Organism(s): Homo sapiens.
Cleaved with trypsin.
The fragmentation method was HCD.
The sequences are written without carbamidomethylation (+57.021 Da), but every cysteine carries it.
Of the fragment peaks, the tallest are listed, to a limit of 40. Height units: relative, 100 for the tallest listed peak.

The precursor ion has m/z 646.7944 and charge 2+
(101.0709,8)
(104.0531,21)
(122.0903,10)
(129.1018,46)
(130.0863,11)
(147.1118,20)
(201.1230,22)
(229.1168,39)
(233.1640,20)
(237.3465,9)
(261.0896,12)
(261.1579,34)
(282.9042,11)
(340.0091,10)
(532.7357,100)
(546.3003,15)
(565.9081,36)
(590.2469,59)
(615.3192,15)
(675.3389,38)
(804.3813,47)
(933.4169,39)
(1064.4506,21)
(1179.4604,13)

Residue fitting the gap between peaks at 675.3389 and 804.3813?
gap=129.0424; residue=glutamate (E); residue mass=129.0426

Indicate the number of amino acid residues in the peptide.
Peptide length = 10 residues.

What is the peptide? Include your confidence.
LDMEEEERNK (99%)

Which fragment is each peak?
y1 +K (147.11) | y2 +N (261.16) | y4 +ER (546.30) | y5 +E (675.34) | y6 +E (804.38) | y7 +E (933.42) | y8 +M (1064.45) | y8(2+) (532.74) | y9(2+) +D (590.25) | b2 +LD (229.12) | y1-18 (129.10) | y1-17 (130.09) | a2 (201.12) | int. ME (261.09) | immonium M (104.05)

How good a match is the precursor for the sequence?
A theoretical m/z of 646.7930 puts the error at +2.2 ppm.

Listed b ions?
b2.